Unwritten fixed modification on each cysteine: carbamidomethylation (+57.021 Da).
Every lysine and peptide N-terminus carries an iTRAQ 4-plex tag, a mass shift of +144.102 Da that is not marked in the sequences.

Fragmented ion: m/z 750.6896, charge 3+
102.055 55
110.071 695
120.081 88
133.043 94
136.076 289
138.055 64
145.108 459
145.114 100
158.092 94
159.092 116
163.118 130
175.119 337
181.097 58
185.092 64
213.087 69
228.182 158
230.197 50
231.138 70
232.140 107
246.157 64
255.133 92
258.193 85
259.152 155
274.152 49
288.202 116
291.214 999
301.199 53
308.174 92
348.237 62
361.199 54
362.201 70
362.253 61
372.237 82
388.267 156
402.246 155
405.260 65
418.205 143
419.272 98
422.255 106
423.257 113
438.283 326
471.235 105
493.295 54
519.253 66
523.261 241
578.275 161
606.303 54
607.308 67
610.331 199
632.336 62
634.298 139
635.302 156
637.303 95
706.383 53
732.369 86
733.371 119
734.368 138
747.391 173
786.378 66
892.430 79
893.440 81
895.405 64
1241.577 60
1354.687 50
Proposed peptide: NLPDSDSEECLVHGDFK 0.90
Error: -2.0 ppm
Protein: Acyl-CoA dehydrogenase family member 11 (Acad11, Q80XL6)
Residues: 206-222
Taxon: Mus musculus
Precursor neutral mass: 2249.047 Da
Fragment ions: imm E (102.055) | imm H (110.071) | imm F (120.081) | imm C(cam) (133.043) | cleaved tag (145.108) | b1 (259.152) | y1 (291.214) | b2 (372.237) | y2 (438.283) | y4 (610.331) | y5 (747.391) | b6 (786.378)

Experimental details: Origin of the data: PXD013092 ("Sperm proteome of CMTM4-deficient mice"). This sample is of Mus musculus origin. Conditions of this sample: material: sperm; itraq mix: Cmtm4 knockout and wild type. Peptides were produced with trypsin as the protease. Recorded on Q Exactive.